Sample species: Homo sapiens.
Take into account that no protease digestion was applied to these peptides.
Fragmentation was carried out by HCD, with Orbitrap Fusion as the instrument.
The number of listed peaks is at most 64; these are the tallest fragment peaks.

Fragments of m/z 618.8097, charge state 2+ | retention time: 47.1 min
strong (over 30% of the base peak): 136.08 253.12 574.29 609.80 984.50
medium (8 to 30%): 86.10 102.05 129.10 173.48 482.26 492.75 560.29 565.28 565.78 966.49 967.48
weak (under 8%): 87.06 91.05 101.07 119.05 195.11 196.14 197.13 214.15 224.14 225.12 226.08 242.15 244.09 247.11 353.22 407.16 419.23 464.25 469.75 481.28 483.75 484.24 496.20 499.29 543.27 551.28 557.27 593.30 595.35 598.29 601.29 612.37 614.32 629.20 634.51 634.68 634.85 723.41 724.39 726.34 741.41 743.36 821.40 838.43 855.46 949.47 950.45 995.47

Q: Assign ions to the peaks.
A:
86.10  Imm-L/I
87.06  Imm-N
101.07  a1
102.05  Imm-E
136.08  Imm-Y
214.15  a2
224.14  b2-H2O
225.12  b2-NH3
226.08  internal EN-H2O
242.15  b2
244.09  internal EN
253.12  y2
353.22  b3-NH3
407.16  internal NEY
419.23  b7-H2O²⁺
481.28  b4-H2O
482.26  b4-NH3
483.75  b8-H2O²⁺
484.24  b8-NH3²⁺
492.75  b8²⁺
496.20  y4
499.29  b4
565.28  b9-H2O²⁺
565.78  b9-NH3²⁺
574.29  b9²⁺
595.35  b5-NH3
609.80  prec-H2O²⁺
612.37  b5
723.41  b6-H2O
724.39  b6-NH3
741.41  b6
838.43  b7-NH3
855.46  b7
966.49  b8-H2O
967.48  b8-NH3
984.50  b8
995.47  y8

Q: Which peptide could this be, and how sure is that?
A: QLKELENEYA (near certain, 99%)

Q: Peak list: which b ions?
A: b2, b4, b5, b6, b7, b8 and b9.

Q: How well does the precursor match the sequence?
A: That is an error of +1.2 ppm, since the calculated m/z is 618.8090.